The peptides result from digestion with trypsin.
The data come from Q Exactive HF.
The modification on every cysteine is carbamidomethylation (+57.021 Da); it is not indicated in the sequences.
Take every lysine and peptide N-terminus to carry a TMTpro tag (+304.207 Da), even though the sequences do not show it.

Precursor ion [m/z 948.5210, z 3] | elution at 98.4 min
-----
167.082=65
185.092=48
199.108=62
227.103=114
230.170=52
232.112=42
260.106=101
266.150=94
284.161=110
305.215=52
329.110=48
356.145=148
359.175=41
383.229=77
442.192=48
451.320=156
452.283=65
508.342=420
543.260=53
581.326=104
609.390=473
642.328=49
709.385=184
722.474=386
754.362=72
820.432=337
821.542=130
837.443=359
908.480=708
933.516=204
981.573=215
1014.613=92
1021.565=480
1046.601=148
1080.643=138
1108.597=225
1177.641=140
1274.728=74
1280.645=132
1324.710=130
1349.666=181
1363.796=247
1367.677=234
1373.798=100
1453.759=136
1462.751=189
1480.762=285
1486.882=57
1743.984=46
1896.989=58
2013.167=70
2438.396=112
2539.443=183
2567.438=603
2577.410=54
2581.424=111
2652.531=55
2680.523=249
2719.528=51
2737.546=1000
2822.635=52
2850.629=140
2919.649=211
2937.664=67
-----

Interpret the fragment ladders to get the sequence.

With m/z 948.5210 and charge 3+, the precursor has a neutral mass of 2842.541 Da.

The y-ion series, read from the C-terminus, with a start of 19.018 (water plus a proton):
y1 451.320: +432.302 = K(+304.21)
y2 508.342: +57.022 = G
y3 609.390: +101.048 = T
y4 722.474: +113.084 = L/I
y5 821.542: +99.068 = V
y6 981.573: +160.031 = C(+57.02)
y7 1080.643: +99.070 = V
y 1363.796: +283.153 = an unread stretch
The whole peptide (MH+) lies 1479.75 above the last y ion, matching an unread stretch

For the b series, read from the N-terminus and start from a proton (1.007):
b1 452.283: +451.276 = F with the terminal +304.21
b2 581.326: +129.043 = E
b3 709.385: +128.059 = Q
b4 837.443: +128.058 = Q
b5 908.480: +71.037 = A
b6 1021.565: +113.085 = L/I
b7 1108.597: +87.032 = S
b9 1280.645: +172.048 = a gap (could be D + G, in either order)
b10 1367.677: +87.032 = S
b11 1480.762: +113.085 = L/I

Partial sequence: FEQQALS<172.048>SL<283.153>VCVLTGK. L stands for leucine or isoleucine, which have the same mass.

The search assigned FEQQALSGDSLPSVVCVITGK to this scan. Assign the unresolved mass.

The gap of 172.048 is GD, calculated 172.048.
The gap of 283.153 is PSV, calculated 283.153.
The whole peptide comes to 2842.540 Da, against 2842.541 measured.

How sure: high
Identified fragments: internal-PS-H2O = 167.082 | internal-PS = 185.092 | internal-VC-CO = 232.112 | internal-VC = 260.106 | internal-PSV-H2O = 266.150 | internal-PSV = 284.161 | whole tag = 305.215 | internal-VVC = 359.175 | internal-PSVV = 383.229 | y1 = 451.320 | b1 = 452.283 | y2 = 508.342 | internal-PSVVC = 543.260 | b2 = 581.326 | y3 = 609.390 | internal-PSVVCV = 642.328 | b3 = 709.385 | y4 = 722.474 | y5 = 821.542 | b4 = 837.443 | b5 = 908.480 | y6 = 981.573 | b6 = 1021.565 | y7 = 1080.643 | b7 = 1108.597 | b9 = 1280.645 | b10-H2O = 1349.666 | y10 = 1363.796 | b10 = 1367.677 | b11-H2O = 1462.751 | b11 = 1480.762